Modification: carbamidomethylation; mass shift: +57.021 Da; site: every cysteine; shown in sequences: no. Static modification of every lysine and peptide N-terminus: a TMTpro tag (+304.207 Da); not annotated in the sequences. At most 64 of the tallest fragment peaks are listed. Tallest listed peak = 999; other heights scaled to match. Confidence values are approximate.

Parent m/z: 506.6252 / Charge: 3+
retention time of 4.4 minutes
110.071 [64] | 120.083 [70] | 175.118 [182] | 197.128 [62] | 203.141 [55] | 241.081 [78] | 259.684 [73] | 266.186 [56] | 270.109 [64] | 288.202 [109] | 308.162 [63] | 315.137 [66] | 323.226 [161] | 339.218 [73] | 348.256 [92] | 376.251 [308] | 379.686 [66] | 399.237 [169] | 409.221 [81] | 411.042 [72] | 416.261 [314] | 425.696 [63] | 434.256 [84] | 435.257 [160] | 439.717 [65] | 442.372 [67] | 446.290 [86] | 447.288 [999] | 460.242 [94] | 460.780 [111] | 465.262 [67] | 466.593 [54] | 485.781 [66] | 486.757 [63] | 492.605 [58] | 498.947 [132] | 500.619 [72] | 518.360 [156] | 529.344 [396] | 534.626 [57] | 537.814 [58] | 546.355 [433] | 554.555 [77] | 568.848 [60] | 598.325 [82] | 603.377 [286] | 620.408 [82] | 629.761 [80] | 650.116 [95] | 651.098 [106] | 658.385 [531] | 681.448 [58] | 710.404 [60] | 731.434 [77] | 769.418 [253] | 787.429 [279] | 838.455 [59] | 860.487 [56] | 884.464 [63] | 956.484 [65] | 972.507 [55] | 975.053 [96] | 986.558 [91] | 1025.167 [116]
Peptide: AAVGQEEIQLR (confidence 99%)
PTMs: only the fixed ones
Elemental formula: C59[13C]7H113N17[15N]2O21
Calculated monoisotopic mass: 1516.8534 Da
Error: +0.2 ppm
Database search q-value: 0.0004
Precursor neutral mass: 1516.854 Da
Fragment ions: 175.118 y1, 288.202 y2, 416.261 y3, 529.344 y4, 658.385 y5, 787.429 y6, 972.507 y8, 486.757 y8++, 376.251 b1, 447.288 b2, 546.355 b3, 603.377 b4, 731.434 b5, 399.237 y3-NH3, 769.418 y6-H2O, 348.256 a1, 518.360 a3, 500.619 precursor-H2O+++

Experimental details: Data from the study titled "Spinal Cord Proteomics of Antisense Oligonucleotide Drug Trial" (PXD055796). The sample analysed here came from Homo sapiens. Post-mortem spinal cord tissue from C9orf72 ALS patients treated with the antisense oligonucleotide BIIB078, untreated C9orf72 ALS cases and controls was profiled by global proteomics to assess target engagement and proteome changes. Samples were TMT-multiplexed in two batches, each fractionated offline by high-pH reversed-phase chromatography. Sample details: run type: fraction series; material: spinal cord tissue; extract: high-pH reversed-phase peptide fraction; fraction: 55. Peptides were produced with trypsin as the protease. Fragmentation was carried out by HCD, with Orbitrap Astral as the instrument.